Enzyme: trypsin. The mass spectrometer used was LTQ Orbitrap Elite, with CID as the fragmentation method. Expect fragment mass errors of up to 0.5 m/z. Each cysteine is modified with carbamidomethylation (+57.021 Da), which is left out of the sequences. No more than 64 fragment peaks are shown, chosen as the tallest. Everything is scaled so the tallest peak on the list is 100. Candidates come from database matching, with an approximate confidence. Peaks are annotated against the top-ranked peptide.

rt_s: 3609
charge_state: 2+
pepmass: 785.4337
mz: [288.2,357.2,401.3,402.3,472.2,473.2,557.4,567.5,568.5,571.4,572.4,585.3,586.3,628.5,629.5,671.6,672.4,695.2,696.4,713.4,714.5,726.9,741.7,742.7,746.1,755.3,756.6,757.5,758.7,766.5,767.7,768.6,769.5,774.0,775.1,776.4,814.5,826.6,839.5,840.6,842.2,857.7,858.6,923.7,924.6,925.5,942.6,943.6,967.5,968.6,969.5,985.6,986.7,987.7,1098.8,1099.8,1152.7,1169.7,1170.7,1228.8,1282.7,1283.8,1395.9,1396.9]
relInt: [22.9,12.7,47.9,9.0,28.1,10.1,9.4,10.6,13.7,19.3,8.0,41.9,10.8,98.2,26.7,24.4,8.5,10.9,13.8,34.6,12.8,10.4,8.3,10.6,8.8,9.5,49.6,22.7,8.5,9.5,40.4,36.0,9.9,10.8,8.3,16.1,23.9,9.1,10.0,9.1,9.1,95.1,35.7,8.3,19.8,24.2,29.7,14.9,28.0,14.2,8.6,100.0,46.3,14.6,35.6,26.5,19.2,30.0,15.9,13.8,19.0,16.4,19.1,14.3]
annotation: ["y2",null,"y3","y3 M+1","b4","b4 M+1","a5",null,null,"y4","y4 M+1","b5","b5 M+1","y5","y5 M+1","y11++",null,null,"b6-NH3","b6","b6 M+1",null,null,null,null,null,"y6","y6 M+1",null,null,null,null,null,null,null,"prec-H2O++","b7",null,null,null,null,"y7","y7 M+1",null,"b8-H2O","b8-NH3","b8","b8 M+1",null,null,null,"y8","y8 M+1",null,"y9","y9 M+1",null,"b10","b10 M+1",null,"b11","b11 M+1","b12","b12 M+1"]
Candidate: DLNELQTQGK(ac)ILR
Assignment confidence: 99%
Competing matches: nothing close
PTMs: acetylation on K10
Calculated monoisotopic mass: 1568.8522 Da
Precursor error: +0.4 ppm
Cleavages seen: 10 of 12
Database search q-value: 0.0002
Order not fixed by the main ion series: D1-L2, N3-E4